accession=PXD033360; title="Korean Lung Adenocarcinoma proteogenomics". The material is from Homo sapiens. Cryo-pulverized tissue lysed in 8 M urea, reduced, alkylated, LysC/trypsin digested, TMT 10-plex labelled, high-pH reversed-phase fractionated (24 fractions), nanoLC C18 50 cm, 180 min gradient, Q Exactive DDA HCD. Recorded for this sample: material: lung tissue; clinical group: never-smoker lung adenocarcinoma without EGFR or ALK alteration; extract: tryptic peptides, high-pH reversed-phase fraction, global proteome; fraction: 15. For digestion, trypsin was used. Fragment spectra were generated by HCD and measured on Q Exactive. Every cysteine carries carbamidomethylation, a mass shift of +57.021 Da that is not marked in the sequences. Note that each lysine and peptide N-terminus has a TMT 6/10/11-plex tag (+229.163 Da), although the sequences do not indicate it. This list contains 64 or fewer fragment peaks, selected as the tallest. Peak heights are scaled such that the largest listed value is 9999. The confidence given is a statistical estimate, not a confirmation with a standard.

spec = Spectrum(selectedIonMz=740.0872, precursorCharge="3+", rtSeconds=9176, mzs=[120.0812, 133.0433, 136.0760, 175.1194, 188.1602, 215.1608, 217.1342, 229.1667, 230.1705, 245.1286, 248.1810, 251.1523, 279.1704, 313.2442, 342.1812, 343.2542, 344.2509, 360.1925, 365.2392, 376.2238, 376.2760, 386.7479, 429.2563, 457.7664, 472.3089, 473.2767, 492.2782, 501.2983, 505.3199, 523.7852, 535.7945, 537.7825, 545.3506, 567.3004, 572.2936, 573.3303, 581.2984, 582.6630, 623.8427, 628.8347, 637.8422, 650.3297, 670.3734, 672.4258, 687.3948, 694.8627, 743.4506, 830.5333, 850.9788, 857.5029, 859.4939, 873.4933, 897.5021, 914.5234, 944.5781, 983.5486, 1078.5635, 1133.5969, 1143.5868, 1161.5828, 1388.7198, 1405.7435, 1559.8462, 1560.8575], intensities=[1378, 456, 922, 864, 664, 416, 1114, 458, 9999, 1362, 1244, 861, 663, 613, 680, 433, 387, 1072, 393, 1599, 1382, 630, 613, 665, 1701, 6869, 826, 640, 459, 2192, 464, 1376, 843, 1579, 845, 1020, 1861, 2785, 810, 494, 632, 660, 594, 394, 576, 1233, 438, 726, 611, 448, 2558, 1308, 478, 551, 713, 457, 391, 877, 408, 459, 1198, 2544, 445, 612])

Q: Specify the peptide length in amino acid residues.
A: 16 residues long.

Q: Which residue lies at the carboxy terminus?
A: Leucine or isoleucine, written L/I.

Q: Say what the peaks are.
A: y2 +FL 279.1704, y3 +P 376.2238, y4 +P 473.2767, y5 +K 830.5333, y6 +N 944.5781, b2 +RD 501.2983, b2^2+ 251.1523, b4 +VS 687.3948, b6 +LG 857.5029, b6^2+ 429.2563, b7 +G 914.5234, b7^2+ 457.7664, b8^2+ +C 537.7825, b9 +S 1161.5828, b9^2+ 581.2984, b10^2+ +L 637.8422, b11 +N 1388.7198, b11^2+ 694.8627, b12^2+ +K 873.4933, b4-NH3 670.3734, b7-NH3 897.5021, b9-H2O 1143.5868, b9-H2O^2+ 572.2936, b10-H2O^2+ 628.8347, a9 1133.5969, int PF-CO 217.1342, int PF 245.1286, int PPF 342.1812, int NK 472.3089, int SLNK 672.4258, immonium F 120.0812, immonium C(cam) 133.0433, intact tag 230.1705

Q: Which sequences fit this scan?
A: RDVSLGGCSLNKPPFL (confidence 99%)

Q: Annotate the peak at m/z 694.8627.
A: The ion at m/z 694.8627 is b11^2+, corresponding to the first 11 residues (RDVSLGGCSLN), charge 2+.

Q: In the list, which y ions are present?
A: y2, y3, y4, y5 and y6.

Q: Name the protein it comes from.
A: Laminin subunit alpha-3 (LAMA3, Q16787), residues 2920 to 2935.